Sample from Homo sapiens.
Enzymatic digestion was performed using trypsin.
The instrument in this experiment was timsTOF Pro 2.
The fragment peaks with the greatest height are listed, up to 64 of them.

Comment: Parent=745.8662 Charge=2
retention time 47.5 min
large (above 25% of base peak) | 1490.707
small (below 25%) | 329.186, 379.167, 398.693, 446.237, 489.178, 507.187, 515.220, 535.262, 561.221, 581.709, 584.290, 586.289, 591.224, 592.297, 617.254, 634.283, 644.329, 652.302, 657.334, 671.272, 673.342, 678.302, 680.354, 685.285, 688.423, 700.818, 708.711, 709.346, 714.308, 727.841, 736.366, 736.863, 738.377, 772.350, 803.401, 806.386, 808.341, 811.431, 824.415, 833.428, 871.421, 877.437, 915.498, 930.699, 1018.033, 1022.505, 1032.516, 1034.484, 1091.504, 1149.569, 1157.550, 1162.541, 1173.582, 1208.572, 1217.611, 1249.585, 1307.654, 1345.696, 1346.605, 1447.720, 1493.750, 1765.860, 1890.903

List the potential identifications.
1. AGLSAGYVDAGAEPGR - 0.99

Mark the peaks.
{"329.19": "b4", "586.29": "y6", "657.33": "y7", "736.86": "parent-H2O^2", "772.35": "y8", "871.42": "y9", "1034.48": "y10", "1091.50": "y11", "1162.54": "b13", "1249.59": "y13", "1490.71": "parent"}